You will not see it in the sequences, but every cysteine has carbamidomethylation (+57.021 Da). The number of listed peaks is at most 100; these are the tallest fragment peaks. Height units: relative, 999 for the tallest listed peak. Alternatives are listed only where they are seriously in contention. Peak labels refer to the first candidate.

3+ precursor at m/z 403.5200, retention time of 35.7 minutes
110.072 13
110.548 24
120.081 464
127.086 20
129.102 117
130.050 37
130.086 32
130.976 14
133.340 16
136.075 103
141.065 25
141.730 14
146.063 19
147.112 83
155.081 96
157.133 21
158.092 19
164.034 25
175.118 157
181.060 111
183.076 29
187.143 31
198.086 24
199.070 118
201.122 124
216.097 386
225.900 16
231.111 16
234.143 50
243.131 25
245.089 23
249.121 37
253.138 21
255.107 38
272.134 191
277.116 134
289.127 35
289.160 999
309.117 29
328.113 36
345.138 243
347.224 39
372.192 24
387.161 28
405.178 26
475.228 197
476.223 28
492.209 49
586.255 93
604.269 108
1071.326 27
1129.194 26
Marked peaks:
y1+: 175.118
y2+: 289.160
y4+: 475.228
y5+: 604.269
b2+: 216.097
b3+: 345.138
b4+: 492.209
y1-NH3+: 158.092
y2-NH3+: 272.134
y3-NH3+: 387.161
y5-H2O+: 586.255
b2-H2O+: 198.086
b2-NH3+: 199.070
b3-NH3+: 328.113
LE internal: 243.131
EF-CO internal: 249.121
EF internal: 277.116
QEF internal: 405.178
immonium F: 120.081
Peptide: SQEFLEADNR (very strong, 99%)
Chemical formula: C50H77N15O20; Monoisotopic mass: 1207.5469 Da; Matched intensity: 72%; Neutral mass: 1207.538 Da; Stretches of unproven order: S1-Q2, A7-D8

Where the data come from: The analysed material came from Homo sapiens. Cleaved with trypsin. Method used for fragmentation: HCD.